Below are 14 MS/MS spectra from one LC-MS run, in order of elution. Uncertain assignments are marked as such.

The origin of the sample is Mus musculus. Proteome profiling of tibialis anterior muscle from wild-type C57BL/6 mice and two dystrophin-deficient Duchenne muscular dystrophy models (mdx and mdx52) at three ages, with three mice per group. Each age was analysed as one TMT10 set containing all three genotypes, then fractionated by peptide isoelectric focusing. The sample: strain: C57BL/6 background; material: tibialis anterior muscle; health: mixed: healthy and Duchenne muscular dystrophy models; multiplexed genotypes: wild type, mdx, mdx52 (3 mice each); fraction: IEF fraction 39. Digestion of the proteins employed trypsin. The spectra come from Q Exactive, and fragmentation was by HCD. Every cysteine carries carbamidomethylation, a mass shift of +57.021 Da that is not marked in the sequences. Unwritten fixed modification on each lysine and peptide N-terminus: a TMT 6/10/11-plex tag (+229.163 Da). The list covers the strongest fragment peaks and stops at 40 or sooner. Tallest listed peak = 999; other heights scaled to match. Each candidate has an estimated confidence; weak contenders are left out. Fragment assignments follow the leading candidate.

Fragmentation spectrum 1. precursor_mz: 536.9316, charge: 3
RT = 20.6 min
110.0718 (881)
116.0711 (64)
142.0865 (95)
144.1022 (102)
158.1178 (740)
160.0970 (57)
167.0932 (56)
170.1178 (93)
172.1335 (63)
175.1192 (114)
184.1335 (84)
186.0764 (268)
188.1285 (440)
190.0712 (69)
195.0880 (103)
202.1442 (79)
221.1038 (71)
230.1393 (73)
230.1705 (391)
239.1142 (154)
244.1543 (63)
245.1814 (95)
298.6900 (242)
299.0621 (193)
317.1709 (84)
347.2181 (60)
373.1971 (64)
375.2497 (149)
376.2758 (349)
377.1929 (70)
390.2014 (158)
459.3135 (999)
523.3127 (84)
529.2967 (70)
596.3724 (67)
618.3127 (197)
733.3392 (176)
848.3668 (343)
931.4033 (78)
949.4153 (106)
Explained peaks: 376.2758 y1, 523.3127 y2, 390.2014 b1, 618.3127 b3, 733.3392 b4, 848.3668 b5, 949.4153 b6, 459.3135 y2-CH4SO, 596.3724 y3-CH4SO, 931.4033 b6-H2O, 110.0718 H immonium, 230.1705 tag ion
Call: CLDDDTHM(ox)K
Est. probability: 0.99
Precursor mass error: +2.5 ppm

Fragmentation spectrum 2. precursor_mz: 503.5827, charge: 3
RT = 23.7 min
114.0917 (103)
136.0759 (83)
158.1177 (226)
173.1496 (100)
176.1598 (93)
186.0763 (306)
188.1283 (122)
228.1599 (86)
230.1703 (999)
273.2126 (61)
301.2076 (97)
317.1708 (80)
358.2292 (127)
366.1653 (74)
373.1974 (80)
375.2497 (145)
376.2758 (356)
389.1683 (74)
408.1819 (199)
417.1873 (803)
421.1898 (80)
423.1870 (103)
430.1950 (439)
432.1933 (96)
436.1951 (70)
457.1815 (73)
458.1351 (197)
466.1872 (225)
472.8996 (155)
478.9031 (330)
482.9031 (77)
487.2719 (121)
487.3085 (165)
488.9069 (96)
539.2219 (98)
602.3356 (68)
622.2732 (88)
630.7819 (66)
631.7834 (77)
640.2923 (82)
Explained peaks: none made
Call: no confident match

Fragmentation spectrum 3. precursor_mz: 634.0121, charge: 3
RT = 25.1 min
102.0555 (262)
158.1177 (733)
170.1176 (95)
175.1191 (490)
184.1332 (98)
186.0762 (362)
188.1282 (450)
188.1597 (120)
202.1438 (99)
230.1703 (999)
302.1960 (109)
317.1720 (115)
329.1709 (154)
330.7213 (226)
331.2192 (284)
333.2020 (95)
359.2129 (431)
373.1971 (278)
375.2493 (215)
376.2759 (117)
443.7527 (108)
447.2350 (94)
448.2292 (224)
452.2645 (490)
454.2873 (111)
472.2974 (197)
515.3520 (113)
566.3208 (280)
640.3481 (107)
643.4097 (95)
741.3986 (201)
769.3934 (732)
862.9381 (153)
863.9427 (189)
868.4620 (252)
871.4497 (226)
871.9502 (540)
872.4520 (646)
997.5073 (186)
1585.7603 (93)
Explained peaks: none made
Call: not identified

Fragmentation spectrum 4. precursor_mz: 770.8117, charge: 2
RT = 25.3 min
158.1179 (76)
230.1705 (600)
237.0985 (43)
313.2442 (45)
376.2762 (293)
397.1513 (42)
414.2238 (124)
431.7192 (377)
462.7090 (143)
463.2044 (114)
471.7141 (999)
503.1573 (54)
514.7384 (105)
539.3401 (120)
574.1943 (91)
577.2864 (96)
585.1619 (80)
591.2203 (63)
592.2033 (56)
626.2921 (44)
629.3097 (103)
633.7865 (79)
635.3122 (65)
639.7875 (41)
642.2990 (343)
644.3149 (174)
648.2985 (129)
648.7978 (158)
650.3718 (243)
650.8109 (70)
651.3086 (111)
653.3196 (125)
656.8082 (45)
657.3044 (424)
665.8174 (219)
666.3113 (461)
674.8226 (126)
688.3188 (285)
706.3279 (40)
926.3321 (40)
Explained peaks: none made
Call: unknown

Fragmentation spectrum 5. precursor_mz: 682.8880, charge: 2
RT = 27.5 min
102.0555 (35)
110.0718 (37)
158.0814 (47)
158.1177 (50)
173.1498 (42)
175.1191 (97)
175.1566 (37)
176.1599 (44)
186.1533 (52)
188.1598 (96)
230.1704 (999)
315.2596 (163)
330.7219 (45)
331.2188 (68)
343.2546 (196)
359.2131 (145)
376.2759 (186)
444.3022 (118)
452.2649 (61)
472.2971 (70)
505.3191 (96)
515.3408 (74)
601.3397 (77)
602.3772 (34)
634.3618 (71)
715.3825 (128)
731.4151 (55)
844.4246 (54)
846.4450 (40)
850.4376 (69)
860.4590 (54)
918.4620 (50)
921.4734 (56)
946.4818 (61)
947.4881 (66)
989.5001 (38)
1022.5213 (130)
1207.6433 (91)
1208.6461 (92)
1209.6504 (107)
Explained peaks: 376.2759 y1, 505.3191 y2, 634.3618 y3, 850.4376 y5, 921.4734 y6, 1022.5213 y7, 343.2546 b1, 444.3022 b2, 515.3408 b3, 602.3772 b4, 731.4151 b5, 860.4590 b6, 989.5001 b7, 315.2596 a1, 102.0555 E immonium, 230.1704 tag ion
Call: ITASEEEK
Est. probability: 0.99
Precursor mass error: +1.0 ppm

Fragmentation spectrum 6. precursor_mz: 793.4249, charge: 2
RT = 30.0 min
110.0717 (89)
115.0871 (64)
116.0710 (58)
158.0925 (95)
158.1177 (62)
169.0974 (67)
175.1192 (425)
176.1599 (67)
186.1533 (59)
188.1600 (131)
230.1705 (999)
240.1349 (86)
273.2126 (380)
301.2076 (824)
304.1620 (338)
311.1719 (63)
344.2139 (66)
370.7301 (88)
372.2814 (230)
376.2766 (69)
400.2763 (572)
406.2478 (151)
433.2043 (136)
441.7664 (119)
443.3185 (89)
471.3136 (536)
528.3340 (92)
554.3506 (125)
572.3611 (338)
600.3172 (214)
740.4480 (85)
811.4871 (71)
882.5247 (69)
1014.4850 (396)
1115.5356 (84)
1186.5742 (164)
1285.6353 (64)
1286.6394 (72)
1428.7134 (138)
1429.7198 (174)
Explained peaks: 175.1192 y1, 304.1620 y2, 433.2043 y3, 1014.4850 y10, 1115.5356 y11, 1186.5742 y12, 1285.6353 y13, 301.2076 b1, 400.2763 b2, 471.3136 b3, 572.3611 b4, 740.4480 b6, 811.4871 b7, 882.5247 b8, 158.0925 y1-NH3, 554.3506 b4-H2O, 273.2126 a1, 372.2814 a2, 443.3185 a3, 169.0974 PA internal, 240.1349 PAA internal, 311.1719 PAAA internal, 230.1705 tag ion, 1286.6394 y13 isotope
Call: AVATPAAAAAEEER
Est. probability: 0.99
Precursor mass error: +2.7 ppm

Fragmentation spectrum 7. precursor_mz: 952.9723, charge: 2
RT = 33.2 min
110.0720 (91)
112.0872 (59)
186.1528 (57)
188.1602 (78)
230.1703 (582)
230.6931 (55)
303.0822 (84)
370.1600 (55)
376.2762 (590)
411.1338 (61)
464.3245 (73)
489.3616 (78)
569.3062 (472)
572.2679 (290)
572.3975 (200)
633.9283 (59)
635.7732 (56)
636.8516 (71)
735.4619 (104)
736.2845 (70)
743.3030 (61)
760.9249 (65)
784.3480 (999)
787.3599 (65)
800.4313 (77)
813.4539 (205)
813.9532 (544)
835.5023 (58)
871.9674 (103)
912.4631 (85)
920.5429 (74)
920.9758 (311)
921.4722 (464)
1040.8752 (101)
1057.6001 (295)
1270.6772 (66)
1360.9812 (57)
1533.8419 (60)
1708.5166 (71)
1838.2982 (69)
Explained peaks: none made
Call: no reliable match

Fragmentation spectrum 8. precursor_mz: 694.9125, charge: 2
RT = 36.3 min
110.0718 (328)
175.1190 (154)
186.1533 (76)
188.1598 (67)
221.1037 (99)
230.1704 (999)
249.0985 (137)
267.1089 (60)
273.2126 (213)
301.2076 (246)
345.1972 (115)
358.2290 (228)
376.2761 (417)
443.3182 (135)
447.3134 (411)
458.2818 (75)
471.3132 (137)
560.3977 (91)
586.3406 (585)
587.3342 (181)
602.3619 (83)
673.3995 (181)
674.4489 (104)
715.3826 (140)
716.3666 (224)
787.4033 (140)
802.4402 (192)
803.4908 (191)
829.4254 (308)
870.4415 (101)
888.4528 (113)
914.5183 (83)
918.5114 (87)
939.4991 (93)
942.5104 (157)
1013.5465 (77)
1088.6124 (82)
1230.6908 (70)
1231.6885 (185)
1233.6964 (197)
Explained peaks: 376.2761 y1, 560.3977 y3, 803.4908 y5, 345.1972 b1, 458.2818 b2, 586.3406 b3, 715.3826 b4, 829.4254 b5, 1013.5465 b7, 914.5183 y6-NH3, 230.1704 tag ion
Call: DIQENAIK
Est. probability: 0.50
Next best: DIQENIAK (0.25); another sequence or form (0.25)
The peaks leave doubt about the order of one residue pair.

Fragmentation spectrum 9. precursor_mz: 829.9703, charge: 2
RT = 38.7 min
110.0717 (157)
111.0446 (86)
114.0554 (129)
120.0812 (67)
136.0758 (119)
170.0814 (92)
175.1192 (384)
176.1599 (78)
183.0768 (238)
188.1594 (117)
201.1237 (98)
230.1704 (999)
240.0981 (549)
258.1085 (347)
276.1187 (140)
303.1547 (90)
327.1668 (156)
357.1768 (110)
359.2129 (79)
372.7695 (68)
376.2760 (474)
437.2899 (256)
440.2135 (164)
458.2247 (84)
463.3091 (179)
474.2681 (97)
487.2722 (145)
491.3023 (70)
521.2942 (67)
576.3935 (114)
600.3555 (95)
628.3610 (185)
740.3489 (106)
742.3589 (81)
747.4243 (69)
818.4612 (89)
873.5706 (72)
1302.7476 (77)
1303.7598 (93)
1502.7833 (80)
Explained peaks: 376.2760 y1, 491.3023 y2, 628.3610 y3, 359.2129 b1, 487.2722 b2, 600.3555 b3, 747.4243 b4, 818.4612 b5, 110.0717 H immonium, 120.0812 F immonium, 230.1704 tag ion
Call: EQLFAVNHDK
Est. probability: 0.95
Precursor mass error: +4.0 ppm

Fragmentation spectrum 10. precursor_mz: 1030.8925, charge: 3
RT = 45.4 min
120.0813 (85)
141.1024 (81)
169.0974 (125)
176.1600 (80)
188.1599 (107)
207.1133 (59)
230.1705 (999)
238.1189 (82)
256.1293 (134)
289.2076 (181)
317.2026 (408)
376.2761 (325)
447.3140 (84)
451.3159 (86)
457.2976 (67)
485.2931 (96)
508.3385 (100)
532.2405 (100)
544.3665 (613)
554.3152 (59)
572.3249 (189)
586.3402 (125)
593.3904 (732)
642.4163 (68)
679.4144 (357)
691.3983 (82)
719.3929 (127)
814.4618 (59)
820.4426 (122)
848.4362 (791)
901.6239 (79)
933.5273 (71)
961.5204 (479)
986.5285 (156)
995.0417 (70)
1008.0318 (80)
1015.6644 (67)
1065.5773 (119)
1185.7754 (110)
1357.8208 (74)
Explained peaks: 376.2761 y1, 447.3140 y2, 544.3665 y3, 901.6239 y4, 451.3159 y4++, 1015.6644 y5, 508.3385 y5++, 1185.7754 y7, 593.3904 y7++, 1357.8208 y9, 679.4144 y9++, 1065.5773 y17++, 317.2026 b1, 485.2931 b3, 572.3249 b4, 719.3929 b5, 848.4362 b6, 961.5204 b7, 554.3152 b4-H2O, 289.2076 a1, 457.2976 a3, 691.3983 a5, 820.4426 a6, 933.5273 a7, 141.1024 PA-CO internal, 169.0974 PA internal, 238.1189 PAS-H2O internal, 256.1293 PAS internal, 532.2405 PASFE internal, 642.4163 GLNK internal, 120.0813 F immonium, 230.1705 tag ion
Call: SPASFEIPASTTEADGDGLNKPAK
Est. probability: 0.99
Precursor mass error: +2.2 ppm

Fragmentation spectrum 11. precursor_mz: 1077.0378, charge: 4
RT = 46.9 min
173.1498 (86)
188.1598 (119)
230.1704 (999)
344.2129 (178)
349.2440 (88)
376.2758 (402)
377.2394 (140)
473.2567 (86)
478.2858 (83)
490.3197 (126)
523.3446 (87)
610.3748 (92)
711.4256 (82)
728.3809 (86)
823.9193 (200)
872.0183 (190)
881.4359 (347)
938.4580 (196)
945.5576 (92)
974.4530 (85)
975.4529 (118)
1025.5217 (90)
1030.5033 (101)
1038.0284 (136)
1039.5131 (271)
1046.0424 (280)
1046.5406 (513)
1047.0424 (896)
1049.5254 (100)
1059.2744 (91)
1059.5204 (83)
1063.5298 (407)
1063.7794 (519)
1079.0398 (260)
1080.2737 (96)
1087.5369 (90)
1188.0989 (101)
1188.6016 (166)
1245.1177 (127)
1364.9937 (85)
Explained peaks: none made
Call: no reliable match

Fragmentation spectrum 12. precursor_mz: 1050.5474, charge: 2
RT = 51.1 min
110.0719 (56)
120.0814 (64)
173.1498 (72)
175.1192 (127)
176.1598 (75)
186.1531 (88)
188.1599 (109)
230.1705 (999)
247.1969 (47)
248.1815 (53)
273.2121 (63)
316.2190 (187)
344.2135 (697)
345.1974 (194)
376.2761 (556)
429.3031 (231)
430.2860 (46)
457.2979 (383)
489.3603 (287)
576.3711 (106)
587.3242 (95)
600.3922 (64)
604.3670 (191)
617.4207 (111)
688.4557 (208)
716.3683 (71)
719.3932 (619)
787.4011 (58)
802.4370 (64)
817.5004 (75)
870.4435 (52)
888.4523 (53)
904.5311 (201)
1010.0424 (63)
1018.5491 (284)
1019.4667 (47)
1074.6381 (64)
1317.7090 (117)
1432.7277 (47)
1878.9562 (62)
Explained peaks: 376.2761 y1, 489.3603 y2, 617.4207 y3, 688.4557 y4, 817.5004 y5, 904.5311 y6, 1074.6381 y8, 344.2135 b1, 457.2979 b2, 604.3670 b3, 719.3932 b4, 600.3922 y3-NH3, 1317.7090 y10-CH4SO, 1432.7277 y11-CH4SO, 316.2190 a1, 429.3031 a2, 576.3711 a3, 1018.5491 precursor-CH4SO++, 120.0814 F immonium, 230.1705 tag ion
Call: NLFDM(ox)CGISEAQLK
Est. probability: 0.99
Precursor mass error: +0.3 ppm

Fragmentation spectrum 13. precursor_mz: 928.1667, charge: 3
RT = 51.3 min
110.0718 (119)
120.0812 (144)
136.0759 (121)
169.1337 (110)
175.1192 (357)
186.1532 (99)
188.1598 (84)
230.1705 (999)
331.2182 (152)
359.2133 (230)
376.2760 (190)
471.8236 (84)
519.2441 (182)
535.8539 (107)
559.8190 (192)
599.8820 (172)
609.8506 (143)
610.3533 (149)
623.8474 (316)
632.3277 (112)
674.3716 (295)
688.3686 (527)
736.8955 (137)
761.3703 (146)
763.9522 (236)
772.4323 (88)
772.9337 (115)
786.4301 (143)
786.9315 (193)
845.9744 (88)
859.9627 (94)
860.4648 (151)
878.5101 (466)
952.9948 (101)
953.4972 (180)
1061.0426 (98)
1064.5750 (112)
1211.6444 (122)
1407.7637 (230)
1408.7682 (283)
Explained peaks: 175.1192 y1, 878.5101 y7, 1064.5750 y9, 1211.6444 y10, 1407.7637 y12, 359.2133 b1, 519.2441 b2, 632.3277 b3, 761.3703 b4, 559.8190 b5++, 623.8474 b6++, 688.3686 b7++, 736.8955 b8++, 786.4301 b9++, 859.9627 b10++, 952.9948 b12++, 331.2182 a1, 120.0812 F immonium, 136.0759 Y immonium, 230.1705 tag ion, 786.9315 b9++ isotope, 860.4648 b10++ isotope, 953.4972 b12++ isotope, 1408.7682 y12 isotope
Call: ECLEKQEPVFADTNLYVLR
Est. probability: 0.99
Precursor mass error: +0.2 ppm

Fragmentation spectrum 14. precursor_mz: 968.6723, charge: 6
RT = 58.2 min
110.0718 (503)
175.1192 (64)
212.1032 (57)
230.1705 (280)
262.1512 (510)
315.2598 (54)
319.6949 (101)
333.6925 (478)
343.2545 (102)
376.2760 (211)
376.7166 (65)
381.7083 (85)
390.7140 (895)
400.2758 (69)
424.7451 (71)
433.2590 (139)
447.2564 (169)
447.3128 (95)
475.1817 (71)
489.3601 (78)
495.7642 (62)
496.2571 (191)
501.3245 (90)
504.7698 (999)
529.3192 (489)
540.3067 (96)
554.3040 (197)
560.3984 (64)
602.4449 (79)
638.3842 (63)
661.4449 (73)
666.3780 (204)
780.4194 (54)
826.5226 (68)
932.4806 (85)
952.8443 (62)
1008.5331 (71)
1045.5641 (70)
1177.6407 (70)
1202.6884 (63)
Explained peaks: none made
Call: unidentified